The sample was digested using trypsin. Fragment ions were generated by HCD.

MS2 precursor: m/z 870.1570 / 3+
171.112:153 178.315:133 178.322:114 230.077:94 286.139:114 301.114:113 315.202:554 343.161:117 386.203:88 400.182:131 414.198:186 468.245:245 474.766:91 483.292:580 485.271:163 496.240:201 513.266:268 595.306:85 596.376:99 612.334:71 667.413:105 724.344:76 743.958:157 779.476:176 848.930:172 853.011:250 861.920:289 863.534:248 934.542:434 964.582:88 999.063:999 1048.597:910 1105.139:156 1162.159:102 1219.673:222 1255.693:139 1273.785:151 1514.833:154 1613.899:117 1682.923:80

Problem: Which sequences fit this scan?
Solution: VADNLVEYFAGRPVLTPVALPAPAK
Assignment confidence: firm

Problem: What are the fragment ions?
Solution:
- b2+, 171.112
- int(DN), 230.077
- b3+, 286.139
- int(ADN), 301.114
- y3+, 315.202
- int(DNL), 343.161
- b4+, 400.182
- int(ADNL), 414.198
- y5+, 483.292
- a5+, 485.271
- b5-NH3+, 496.240
- b5+, 513.266
- b6-NH3+, 595.306
- y6+, 596.376
- b6+, 612.334
- y7+, 667.413
- b7-NH3+, 724.344
- y15++, 743.958
- y16++, 779.476
- y17++, 853.011
- y9+, 863.534
- y18++, 934.542
- y10+, 964.582
- y19++, 999.063
- y20++, 1048.597
- y21++, 1105.139
- y22++, 1162.159
- y23++, 1219.673
- y13+, 1273.785

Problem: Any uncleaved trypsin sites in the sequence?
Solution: The peptide contains none.

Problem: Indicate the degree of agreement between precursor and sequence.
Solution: The m/z should be 870.1548 in theory, so the error is +2.6 ppm.

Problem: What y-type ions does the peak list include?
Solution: y3, y5, y6, y7, y9, y10, y13, y15, y16, y17, y18, y19, y20, y21, y22 and y23.